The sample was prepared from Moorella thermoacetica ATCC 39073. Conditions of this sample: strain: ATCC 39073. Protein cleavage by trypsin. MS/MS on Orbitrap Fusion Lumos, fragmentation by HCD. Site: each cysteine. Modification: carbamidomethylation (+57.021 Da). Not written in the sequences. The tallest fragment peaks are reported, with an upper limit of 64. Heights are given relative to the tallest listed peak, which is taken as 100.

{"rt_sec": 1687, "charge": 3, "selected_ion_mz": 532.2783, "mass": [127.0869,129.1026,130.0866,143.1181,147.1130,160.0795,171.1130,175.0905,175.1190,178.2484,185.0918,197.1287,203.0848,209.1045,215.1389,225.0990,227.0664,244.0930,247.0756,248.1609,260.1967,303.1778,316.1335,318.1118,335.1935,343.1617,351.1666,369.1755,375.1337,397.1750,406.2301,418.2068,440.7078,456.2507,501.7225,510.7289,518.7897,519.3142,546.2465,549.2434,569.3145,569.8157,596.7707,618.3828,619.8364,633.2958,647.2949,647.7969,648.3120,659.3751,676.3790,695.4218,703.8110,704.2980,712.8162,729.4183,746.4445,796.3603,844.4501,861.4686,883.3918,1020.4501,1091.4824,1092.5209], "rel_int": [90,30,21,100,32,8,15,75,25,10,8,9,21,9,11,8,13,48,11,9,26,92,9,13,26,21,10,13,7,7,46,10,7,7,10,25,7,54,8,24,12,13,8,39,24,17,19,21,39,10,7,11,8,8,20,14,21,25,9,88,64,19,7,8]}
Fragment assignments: y1 (147.1130), y2 (260.1967), y6 (695.4218), y9^2+ (518.7897), y10^2+ (569.3145), y11^2+ (619.8364), y12^2+ (676.3790), b3 (244.0930), y1-18 (129.1026), y1-17 (130.0866), y10^2+ iso1 (569.8157)
Sequence: GGELTTGFHHQAVLK
Confidence: 0.90
Other candidates: none close
Molecular formula: C71H111N21O21
Share of listed intensity explained: 16%
Backbone bonds with an ion: 7 of 14
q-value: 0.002
Observed mass: 1593.813 Da
Termini: one end was not made by the enzyme